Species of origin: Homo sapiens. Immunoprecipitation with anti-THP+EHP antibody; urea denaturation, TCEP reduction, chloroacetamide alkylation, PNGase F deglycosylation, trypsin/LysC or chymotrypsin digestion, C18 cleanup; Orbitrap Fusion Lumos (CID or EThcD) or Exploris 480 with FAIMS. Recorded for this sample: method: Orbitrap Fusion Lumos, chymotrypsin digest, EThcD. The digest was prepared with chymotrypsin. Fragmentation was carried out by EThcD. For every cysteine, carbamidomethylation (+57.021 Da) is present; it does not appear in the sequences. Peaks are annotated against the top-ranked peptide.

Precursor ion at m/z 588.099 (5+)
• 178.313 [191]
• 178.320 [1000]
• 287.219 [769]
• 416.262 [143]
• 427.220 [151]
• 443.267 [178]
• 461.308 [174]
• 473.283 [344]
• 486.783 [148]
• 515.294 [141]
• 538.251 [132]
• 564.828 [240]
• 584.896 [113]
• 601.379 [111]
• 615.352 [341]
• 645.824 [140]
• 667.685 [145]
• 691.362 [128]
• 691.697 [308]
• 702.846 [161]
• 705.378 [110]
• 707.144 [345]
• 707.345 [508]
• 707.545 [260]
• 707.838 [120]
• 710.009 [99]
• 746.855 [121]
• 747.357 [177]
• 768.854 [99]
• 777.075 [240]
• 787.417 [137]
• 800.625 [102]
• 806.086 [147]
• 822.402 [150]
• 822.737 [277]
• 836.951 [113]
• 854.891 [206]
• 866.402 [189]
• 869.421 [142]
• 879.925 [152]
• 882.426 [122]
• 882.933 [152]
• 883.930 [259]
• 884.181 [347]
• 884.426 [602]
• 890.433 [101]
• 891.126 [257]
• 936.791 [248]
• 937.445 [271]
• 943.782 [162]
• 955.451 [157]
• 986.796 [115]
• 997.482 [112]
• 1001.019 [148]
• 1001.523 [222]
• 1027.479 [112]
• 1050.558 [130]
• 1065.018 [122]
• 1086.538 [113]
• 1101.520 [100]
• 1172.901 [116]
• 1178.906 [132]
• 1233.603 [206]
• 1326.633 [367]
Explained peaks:
- 287.22: c(2)
- 416.26: c(3)
- 443.27: c(8)²⁺
- 473.28: c(4)
- 486.78: c(9)²⁺
- 515.29: c(10)²⁺
- 538.25: y(5)
- 564.83: c(11)²⁺
- 601.38: c(5)
- 615.35: c(12)²⁺
- 667.69: c(19)³⁺
- 691.36: c(20)³⁺
- 691.70: c(20)³⁺ isotope
- 746.86: z(14)²⁺
- 747.36: z(14)²⁺ isotope
- 777.08: c(22)³⁺
- 787.42: c(15)²⁺
- 806.09: c(23)³⁺
- 822.40: z(24)³⁺
- 822.74: z(24)³⁺ isotope
- 836.95: c(16)²⁺
- 854.89: z(16)²⁺
- 866.40: z(8)
- 882.43: y(8)
- 884.43: z(26)³⁺
- 891.13: c(26)³⁺
- 937.45: z(9)
- 1001.02: c(19)²⁺
- 1001.52: c(19)²⁺ isotope
Proposed peptide: LREGKQVGSGVTTDQVQAEAKESGPTTY
Confidence: 0.99
PTMs: none
Molecular formula: C123H202N36O47
Monoisotopic mass: 2935.4523 Da
Bonds covered: 17 of 27
Residues the ladder does not order: L1-R2, Q6-G8, T13-D14, Q17-E19, K21-E22, G24-T26, T27-Y28